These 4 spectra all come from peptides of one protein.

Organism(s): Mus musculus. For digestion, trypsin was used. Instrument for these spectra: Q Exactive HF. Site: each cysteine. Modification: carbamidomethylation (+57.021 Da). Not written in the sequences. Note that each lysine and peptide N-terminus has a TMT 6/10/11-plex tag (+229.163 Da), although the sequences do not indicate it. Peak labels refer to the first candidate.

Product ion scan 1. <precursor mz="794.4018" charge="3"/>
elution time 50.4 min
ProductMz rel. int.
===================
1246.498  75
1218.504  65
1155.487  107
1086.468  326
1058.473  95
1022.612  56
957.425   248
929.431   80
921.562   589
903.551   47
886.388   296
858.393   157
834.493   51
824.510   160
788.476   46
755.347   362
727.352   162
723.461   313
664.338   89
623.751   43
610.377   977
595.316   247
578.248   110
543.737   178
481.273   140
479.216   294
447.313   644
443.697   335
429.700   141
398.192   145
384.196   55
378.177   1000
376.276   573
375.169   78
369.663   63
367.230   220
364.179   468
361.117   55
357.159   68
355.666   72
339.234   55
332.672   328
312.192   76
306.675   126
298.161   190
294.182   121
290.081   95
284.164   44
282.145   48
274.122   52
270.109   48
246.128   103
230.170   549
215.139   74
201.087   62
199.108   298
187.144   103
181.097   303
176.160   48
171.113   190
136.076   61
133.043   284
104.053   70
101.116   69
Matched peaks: 376.276 = y1 +K; 447.313 = y2 +A; 610.377 = y3 +Y; 723.461 = y4 +I; 824.510 = y5 +T; 921.562 = y6 +P; 1022.612 = y7 +T; 367.230 = b1 +H; 481.273 = b2 +N; 595.316 = b3 +N; 298.161 = b3²⁺; 755.347 = b4 +C; 378.177 = b4²⁺; 886.388 = b5 +M; 443.697 = b5²⁺; 957.425 = b6 +A; 479.216 = b6²⁺; 1086.468 = b7 +E; 543.737 = b7²⁺; 1246.498 = b8 +C; 623.751 = b8²⁺; 903.551 = y6-H2O; 369.663 = b4-NH3²⁺; 339.234 = a1; 727.352 = a4; 858.393 = a5; 929.431 = a6; 1058.473 = a7; 1218.504 = a8; 171.113 = TP-CO internal; 181.097 = TP-H2O internal; 187.144 = LT-CO internal; 199.108 = TP internal; 201.087 = AE internal; 215.139 = LT internal; 246.128 = CL-CO internal; 274.122 = CL internal; 290.081 = EC internal; 294.182 = LTP-H2O internal; 312.192 = LTP internal; 357.159 = CLT-H2O internal; 361.117 = AEC internal; 375.169 = CLT internal; 104.053 = immonium M; 133.043 = immonium C(cam); 136.076 = immonium Y; 230.170 = intact tag
Top candidate: HNNCMAECLTPTIYAK (0.99)

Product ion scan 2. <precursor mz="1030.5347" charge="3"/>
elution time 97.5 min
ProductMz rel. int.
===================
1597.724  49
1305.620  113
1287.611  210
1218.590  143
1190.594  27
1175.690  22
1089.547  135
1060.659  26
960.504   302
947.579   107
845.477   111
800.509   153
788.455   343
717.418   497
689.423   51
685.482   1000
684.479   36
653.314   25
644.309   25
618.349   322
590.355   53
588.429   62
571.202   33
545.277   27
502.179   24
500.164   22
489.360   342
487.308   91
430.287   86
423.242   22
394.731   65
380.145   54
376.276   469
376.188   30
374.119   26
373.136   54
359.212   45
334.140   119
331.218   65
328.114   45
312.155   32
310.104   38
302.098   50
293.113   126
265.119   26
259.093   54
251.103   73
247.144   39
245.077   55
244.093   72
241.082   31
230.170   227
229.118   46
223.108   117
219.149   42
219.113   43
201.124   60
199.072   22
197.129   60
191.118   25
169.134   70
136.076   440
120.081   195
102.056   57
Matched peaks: 376.276 = y1 +K; 489.360 = y2 +I; 588.429 = y3 +V; 685.482 = y4 +P; 800.509 = y5 +D; 947.579 = y6 +F; 1060.659 = y7 +L; 1175.690 = y8 +D; 331.218 = b1 +T; 430.287 = b2 +V; 487.308 = b3 +G; 618.349 = b4 +M; 717.418 = b5 +V; 788.455 = b6 +A; 845.477 = b7 +G; 960.504 = b8 +D; 1089.547 = b9 +E; 1218.590 = b10 +E; 1305.620 = b11 +S; 1597.724 = b13 +YE; 1287.611 = b11-H2O; 590.355 = a4; 689.423 = a5; 1190.594 = a10; 169.134 = PV-CO internal; 191.118 = FA-CO internal; 197.129 = PV internal; 201.124 = EV-CO internal; 219.113 = FA internal; 219.149 = VF-CO internal; 223.108 = SY-CO internal; 229.118 = EV internal; 241.082 = EE-H2O internal; 244.093 = AGD internal; 245.077 = DE internal; 247.144 = VF internal; 251.103 = SY internal; 259.093 = EE internal; 265.119 = YE-CO internal; 293.113 = YE internal; 302.098 = GDE internal; 312.155 = DPV internal; 334.140 = FAD internal; 373.136 = AGDE internal; 374.119 = DEE internal; 376.188 = EVF internal; 380.145 = ESY internal; 102.056 = immonium E; 120.081 = immonium F; 136.076 = immonium Y; 230.170 = intact tag
Top candidate: TVGMVAGDEESYEVFADLFDPVIK (0.99)

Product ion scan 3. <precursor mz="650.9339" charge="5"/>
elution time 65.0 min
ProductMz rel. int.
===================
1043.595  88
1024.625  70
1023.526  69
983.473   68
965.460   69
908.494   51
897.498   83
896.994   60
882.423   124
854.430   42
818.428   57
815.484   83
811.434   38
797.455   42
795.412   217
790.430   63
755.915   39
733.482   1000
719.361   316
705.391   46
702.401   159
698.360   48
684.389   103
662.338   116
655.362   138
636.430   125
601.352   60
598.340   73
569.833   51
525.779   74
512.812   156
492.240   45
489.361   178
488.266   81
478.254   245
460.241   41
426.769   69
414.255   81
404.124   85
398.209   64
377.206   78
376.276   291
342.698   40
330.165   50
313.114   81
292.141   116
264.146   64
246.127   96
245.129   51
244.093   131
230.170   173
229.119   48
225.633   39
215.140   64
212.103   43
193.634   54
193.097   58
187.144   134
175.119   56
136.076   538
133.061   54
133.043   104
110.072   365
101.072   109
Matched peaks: 376.276 = y1 +K; 489.361 = y2 +I; 636.430 = y3 +F; 733.482 = y4 +P; 1024.625 = y7 +PGH; 512.812 = y7²⁺; 569.833 = y8²⁺ +N; 705.391 = y11²⁺ +GVD; 755.915 = y12²⁺ +T; 377.206 = b1 +M(ox); 478.254 = b2 +T; 662.338 = b4 +PS; 719.361 = b5 +G; 882.423 = b6 +Y; 983.473 = b7 +T; 811.434 = y13-NH3²⁺; 414.255 = b2-CH4SO; 460.241 = b2-H2O; 598.340 = b4-CH4SO; 655.362 = b5-CH4SO; 818.428 = b6-CH4SO; 965.460 = b7-H2O; 854.430 = a6; 187.144 = TL-CO internal; 212.103 = NP internal; 215.140 = TL internal; 229.119 = LD internal; 244.093 = DQ internal; 245.129 = PF internal; 292.141 = PGH internal; 330.165 = TLD internal; 404.124 = DQC internal; 101.072 = immonium Q; 110.072 = immonium H; 133.043 = immonium C(cam); 136.076 = immonium Y; 230.170 = intact tag
Top candidate: M(ox)TPSGYTLDQCIQTGVDNPGHPFIK (0.99)

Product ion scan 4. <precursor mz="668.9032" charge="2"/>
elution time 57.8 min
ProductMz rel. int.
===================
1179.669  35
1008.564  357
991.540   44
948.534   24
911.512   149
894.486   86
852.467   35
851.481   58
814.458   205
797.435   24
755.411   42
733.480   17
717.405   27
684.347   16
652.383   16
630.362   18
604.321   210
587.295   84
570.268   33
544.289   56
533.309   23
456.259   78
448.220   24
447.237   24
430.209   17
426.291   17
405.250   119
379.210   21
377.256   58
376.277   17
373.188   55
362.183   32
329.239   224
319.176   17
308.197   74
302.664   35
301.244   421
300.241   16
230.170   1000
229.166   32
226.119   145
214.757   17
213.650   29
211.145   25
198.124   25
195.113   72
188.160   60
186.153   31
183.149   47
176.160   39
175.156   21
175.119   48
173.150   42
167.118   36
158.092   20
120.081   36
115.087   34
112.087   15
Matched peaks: 175.119 = y1 +R; 379.210 = y3 +FG; 604.321 = y5 +PQ; 302.664 = y5²⁺; 717.405 = y6 +L; 814.458 = y7 +P; 911.512 = y8 +P; 456.259 = y8²⁺; 1008.564 = y9 +P; 329.239 = b1 +V; 426.291 = b2 +P; 733.480 = b5 +PPL; 158.092 = y1-NH3; 362.183 = y3-NH3; 587.295 = y5-NH3; 797.435 = y7-NH3; 894.486 = y8-NH3; 991.540 = y9-NH3; 301.244 = a1; 167.118 = PP-CO internal; 183.149 = PL-CO internal; 195.113 = PP internal; 198.124 = PQ-CO internal; 211.145 = PL internal; 226.119 = PQ internal; 308.197 = PPL internal; 373.188 = PQF internal; 405.250 = PPPL internal; 430.209 = PQFG internal; 533.309 = PPLPQ internal; 630.362 = PPPLPQ internal; 112.087 = immonium R-NH3; 120.081 = immonium F; 230.170 = intact tag
Top candidate: VPPPLPQFGR (0.99)

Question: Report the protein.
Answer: Creatine kinase S-type, mitochondrial (Ckmt2, Q6P8J7).

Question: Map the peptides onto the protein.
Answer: HNNCMAECLTPTIYAK (60-75), MTPSGYTLDQCIQTGVDNPGHPFIK (80-104), TVGMVAGDEESYEVFADLFDPVIK (105-128), VPPPLPQFGR (409-418).

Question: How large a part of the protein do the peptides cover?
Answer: Coverage by residue: 75 of 419 (18%).